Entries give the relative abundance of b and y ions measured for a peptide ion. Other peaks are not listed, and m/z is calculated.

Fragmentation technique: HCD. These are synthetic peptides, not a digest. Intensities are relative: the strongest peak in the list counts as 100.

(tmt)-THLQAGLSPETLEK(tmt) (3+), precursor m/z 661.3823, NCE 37
234.642 : 6 <b(2)^2+>
291.184 : 9 <b(3)^2+>
331.218 : 8 <b(1)>
355.213 : 73 <b(4)^2+>
376.276 : 51 <y(1)>
390.732 : 36 <b(5)^2+>
419.243 : 100 <b(6)^2+>
468.277 : 61 <b(2)>
473.276 : 12 <y(6)^2+>
475.785 : 8 <b(7)^2+>
505.318 : 73 <y(2)>
516.792 : 1 <y(7)^2+>
519.301 : 10 <b(8)^2+>
567.827 : 2 <b(9)^2+>
581.361 : 51 <b(3)>
618.402 : 38 <y(3)>
632.348 : 1 <b(10)^2+>
709.419 : 28 <b(4)>
719.450 : 59 <y(4)>
780.457 : 16 <b(5)>
837.478 : 35 <b(6)>
848.493 : 23 <y(5)>
945.545 : 59 <y(6)>
950.562 : 20 <b(7)>
1032.578 : 15 <y(7)>
1037.594 : 14 <b(8)>
1145.661 : 2 <y(8)>
1202.683 : 3 <y(9)>
1273.720 : 1 <y(10)>

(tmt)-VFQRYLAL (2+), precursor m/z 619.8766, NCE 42
132.102 : 28 <y(1)>
203.139 : 26 <y(2)>
329.239 : 100 <b(1)>
380.737 : 74 <b(4)^2+>
462.269 : 21 <b(5)^2+>
476.307 : 83 <b(2)>
518.811 : 13 <b(6)^2+>
554.329 : 6 <b(7)^2+>
604.366 : 41 <b(3)>
635.388 : 13 <y(5)>
763.446 : 9 <y(6)>
910.515 : 35 <y(7)>
923.530 : 6 <b(5)>

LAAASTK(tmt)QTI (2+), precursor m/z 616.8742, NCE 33
132.102 : 9 <y(1)>
185.128 : 95 <b(2)>
233.150 : 19 <y(2)>
256.166 : 100 <b(3)>
327.203 : 25 <b(4)>
361.208 : 12 <y(3)>
414.235 : 6 <b(5)>
436.774 : 6 <b(7)^2+>
453.777 : 7 <y(6)^2+>
489.295 : 4 <y(7)^2+>
500.803 : 5 <b(8)^2+>
515.282 : 2 <b(6)>
524.814 : 9 <y(8)^2+>
551.327 : 16 <b(9)^2+>
560.332 : 4 <y(9)^2+>
718.466 : 38 <y(4)>
819.514 : 46 <y(5)>
872.540 : 25 <b(7)>
906.546 : 99 <y(6)>
977.583 : 44 <y(7)>
1000.599 : 7 <b(8)>
1048.620 : 44 <y(8)>
1119.657 : 8 <y(9)>